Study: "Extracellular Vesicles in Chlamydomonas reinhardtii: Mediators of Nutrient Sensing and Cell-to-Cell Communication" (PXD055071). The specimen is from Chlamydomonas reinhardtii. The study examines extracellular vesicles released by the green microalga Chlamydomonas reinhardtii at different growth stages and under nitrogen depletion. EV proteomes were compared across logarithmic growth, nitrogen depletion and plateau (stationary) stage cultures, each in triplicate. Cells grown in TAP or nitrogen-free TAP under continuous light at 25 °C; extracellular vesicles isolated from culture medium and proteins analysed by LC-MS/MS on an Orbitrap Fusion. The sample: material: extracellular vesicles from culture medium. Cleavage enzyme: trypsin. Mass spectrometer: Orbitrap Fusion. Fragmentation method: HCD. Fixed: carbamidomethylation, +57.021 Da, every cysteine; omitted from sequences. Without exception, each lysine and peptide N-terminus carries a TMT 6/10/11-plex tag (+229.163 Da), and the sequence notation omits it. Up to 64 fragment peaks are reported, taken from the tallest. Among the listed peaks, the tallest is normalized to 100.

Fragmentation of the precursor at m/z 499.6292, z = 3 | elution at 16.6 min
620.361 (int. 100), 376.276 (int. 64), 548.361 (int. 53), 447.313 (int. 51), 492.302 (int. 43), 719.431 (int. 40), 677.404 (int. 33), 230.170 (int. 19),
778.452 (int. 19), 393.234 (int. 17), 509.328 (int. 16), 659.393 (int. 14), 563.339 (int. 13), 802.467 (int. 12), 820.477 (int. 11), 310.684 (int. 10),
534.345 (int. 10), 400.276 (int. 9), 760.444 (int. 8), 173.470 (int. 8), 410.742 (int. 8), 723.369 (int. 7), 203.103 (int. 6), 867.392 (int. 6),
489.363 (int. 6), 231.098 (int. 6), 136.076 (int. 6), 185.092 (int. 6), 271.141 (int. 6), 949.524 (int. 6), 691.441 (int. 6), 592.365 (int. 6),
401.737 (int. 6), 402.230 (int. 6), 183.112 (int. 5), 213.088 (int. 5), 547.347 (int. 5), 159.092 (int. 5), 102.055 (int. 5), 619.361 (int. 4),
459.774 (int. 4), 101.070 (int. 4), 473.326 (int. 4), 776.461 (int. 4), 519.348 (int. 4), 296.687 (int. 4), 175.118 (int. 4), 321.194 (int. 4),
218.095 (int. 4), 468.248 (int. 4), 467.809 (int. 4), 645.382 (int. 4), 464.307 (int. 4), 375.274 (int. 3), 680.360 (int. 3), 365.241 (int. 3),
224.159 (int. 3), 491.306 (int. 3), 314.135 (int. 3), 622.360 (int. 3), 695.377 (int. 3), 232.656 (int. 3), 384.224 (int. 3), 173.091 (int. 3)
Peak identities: [(620.36, "b3"), (376.28, "y1"), (548.36, "y3"), (447.31, "y2"), (492.30, "b2"), (719.43, "b4"), (677.40, "y4"), (230.17, "cleaved tag"), (778.45, "y5"), (393.23, "b1"), (659.39, "y4-H2O"), (802.47, "b5-H2O"), (820.48, "b5"), (760.44, "y5-H2O"), (203.10, "internal TE-CO"), (231.10, "internal TE"), (136.08, "Imm-Y"), (949.52, "b6"), (592.37, "a3"), (213.09, "internal TE-H2O"), (102.06, "Imm-E"), (101.07, "Imm-Q"), (464.31, "a2"), (365.24, "a1"), (224.16, "y2^2"), (173.09, "internal TA")]
Top hit: YVQVTETAK, 99%
Modified residues: only the fixed ones
Mass error: +0.4 ppm
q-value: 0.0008
Protein's organism: Chlamydomonas reinhardtii
Order taken from the database: none